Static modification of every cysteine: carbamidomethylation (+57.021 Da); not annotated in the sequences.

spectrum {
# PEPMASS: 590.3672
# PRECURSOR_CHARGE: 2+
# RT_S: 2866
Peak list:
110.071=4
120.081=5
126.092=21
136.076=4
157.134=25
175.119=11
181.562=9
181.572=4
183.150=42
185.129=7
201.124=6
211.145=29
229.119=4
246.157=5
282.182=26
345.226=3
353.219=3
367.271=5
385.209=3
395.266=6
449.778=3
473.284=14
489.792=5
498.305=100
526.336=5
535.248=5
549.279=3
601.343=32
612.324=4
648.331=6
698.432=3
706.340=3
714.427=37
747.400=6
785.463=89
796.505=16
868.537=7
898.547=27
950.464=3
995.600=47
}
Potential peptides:
* AIPLALQQK[Acetyl]R - 99%
PTMs: acetylation on K9
Chemical formula: C53H94N16O14
Calculated mass: 1178.7135 Da
Error: +5.3 ppm
Backbone bonds with an ion: 8 of 9
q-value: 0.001
Source protein: ATP-dependent RNA helicase DBP9 (DBP9, Q06218)
Cleavage: one end was not made by the enzyme
Peaks accounted for:
175.12: y_1
345.23: y_2
473.28: y_3
601.34: y_4
714.43: y_5
785.46: y_6
898.55: y_7
449.78: y_7 2+
995.60: y_8
498.31: y_8 2+
185.13: b_2
282.18: b_3
395.27: b_4
489.79: y_8-NH3 2+
157.13: a_2
367.27: a_4
183.15: internal-IP-CO
211.15: internal-IP
126.09: immonium K(ac)-NH3

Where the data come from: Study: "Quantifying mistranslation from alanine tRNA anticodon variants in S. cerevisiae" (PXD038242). Taxon: Saccharomyces cerevisiae. The sample: material: cells; medium: medium lacking leucine and uracil. For digestion, trypsin was used. MS/MS on Orbitrap Eclipse, fragmentation by HCD.